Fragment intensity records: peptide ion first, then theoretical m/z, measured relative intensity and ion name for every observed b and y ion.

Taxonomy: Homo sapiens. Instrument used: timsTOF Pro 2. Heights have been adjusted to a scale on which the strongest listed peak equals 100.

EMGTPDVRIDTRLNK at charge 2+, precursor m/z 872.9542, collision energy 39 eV
1114.669 ... 37 y9+
1114.520 ... 41 b10+
859.500 ... 25 y7+
730.308 ... 38 b7+
631.389 ... 100 y5+

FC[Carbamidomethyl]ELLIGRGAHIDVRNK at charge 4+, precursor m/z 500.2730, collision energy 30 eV
881.495 ... 46 y7+
869.464 ... 21 b15++
845.989 ... 41 y15++
781.468 ... 62 y14++
744.436 ... 64 y6+
724.926 ... 100 y13++
668.384 ... 75 y12++
663.317 ... 30 b5+
631.352 ... 53 y5+
627.824 ... 37 b11++
611.842 ... 38 y11++
516.325 ... 68 y4+
476.770 ... 40 y8++
441.251 ... 67 y7++
437.149 ... 57 b3+
308.106 ... 56 b2+

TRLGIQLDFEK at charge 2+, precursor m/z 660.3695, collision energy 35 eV
1173.626 ... 26 b10+
1062.583 ... 44 y9+
1044.584 ... 44 b9+
949.499 ... 34 y8+
897.515 ... 65 b8+
782.488 ... 61 b7+
669.404 ... 55 b6+
651.335 ... 100 y5+
541.346 ... 43 b5+
538.251 ... 78 y4+
423.224 ... 13 y3+